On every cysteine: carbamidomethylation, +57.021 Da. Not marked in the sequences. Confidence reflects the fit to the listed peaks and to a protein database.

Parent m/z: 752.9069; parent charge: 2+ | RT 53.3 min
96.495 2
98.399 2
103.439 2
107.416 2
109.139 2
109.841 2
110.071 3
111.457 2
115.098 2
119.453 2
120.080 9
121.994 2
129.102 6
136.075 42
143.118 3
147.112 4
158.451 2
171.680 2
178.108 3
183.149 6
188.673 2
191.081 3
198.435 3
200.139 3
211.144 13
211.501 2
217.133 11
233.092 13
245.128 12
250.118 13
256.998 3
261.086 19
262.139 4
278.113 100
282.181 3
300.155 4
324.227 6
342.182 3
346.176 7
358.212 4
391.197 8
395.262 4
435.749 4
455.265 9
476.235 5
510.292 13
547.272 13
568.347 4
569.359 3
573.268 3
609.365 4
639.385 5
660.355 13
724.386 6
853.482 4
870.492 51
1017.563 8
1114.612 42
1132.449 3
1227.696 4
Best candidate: YNLPFPLIADVDK, probability 99%
PTMs: none; Molecular formula: C72H109N15O20; Error: +1.3 ppm; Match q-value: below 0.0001; From protein: thioredoxin-dependent peroxiredoxin (CTI16_01080, A0A0H5B2L5); Position in protein: 82-94; Neutral mass: 1503.799 Da
Matched peaks:
ion	m/z
imm. F	120.08
y1-H2O	129.10
imm. Y	136.08
y1	147.11
int LP-CO	183.15
int LP	211.14
int PF-CO	217.13
int PF	245.13
a2	250.12
b2-NH3	261.09
y2	262.14
b2	278.11
int IAD	300.16
int PLI	324.23
int PFP	342.18
int LPF	358.21
b3	391.20
int PLIA	395.26
y8 2+	435.75
int LPFP	455.27
y4	476.24
int PLIAD	510.29
y5	547.27
int PFPLI	568.35
int PFPLIA	639.39
y6	660.36
y8	870.49
y9	1017.56
y10	1114.61
y11	1227.70

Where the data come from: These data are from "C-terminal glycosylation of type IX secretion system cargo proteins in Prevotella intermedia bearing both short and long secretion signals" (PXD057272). The biological material was derived from Prevotella intermedia ATCC 25611 = DSM 20706. The study characterises C-terminal glycosylation and signal cleavage of type IX secretion system cargo proteins in Prevotella intermedia, which carry short or long C-terminal signal domains. Membrane and outer membrane vesicle fractions were partially deglycosylated, separated by SDS-PAGE into gel segments and analysed by LC-MS/MS; culture fluid proteins below 10 kDa were analysed to locate cleavage sites. Conditions of this sample: strain: ATCC 25611; medium: brain-heart infusion and tryptic soy broth with hemin, vitamin K and cysteine; time: 24 h growth. The proteins had been digested by trypsin. Acquisition instrument: Orbitrap Fusion Lumos.